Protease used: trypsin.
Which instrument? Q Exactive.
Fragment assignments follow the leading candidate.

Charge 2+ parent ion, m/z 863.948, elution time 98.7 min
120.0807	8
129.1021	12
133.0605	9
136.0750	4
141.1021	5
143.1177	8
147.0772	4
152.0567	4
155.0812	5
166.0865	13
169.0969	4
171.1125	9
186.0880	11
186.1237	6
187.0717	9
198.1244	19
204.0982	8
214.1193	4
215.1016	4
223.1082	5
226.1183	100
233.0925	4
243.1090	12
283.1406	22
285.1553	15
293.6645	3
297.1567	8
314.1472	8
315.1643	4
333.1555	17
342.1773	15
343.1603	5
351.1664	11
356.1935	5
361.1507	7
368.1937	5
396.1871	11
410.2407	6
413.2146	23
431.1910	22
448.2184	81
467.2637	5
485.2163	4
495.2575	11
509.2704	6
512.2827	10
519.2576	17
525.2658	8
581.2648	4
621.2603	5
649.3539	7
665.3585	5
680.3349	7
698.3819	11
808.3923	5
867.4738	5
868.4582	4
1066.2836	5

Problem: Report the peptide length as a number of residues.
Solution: 18 residues in total.

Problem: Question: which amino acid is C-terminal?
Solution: Phenylalanine [F].

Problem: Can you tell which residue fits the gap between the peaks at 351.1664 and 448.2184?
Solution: The observed gap, 97.0520, agrees with the residue mass of proline (P), 97.0528.

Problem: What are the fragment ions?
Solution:
166.0865	y1
223.1082	y2
351.1664	y3
448.2184	y4
519.2576	y5
171.1125	b2
285.1553	b3
356.1935	b4
413.2146	b5
512.2827	b6
867.4738	b10
333.1555	y3-H2O
431.1910	y4-NH3
396.1871	b5-NH3
495.2575	b6-NH3
665.3585	b8-NH3
143.1177	a2
243.1090	int NAG
283.1406	int PQG
297.1567	int APQ
314.1472	int ANQ
342.1773	int NQV
120.0807	imm(F)

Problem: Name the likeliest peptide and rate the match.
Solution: AVNAGVLGNANQVAPQGF
Estimated confidence: 0.99
Could also be: none

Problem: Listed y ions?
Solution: y1, y2, y3, y4 and y5.

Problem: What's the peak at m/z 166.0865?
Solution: The ion observed at m/z 166.0865 is y1. It represents the last residue (F), charge 1+.

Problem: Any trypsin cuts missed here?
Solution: Zero missed sites.

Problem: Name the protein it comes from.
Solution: Uncharacterized protein (AFUA_4G09310, Q4WPH8, Aspergillus fumigatus), residues 207 to 224.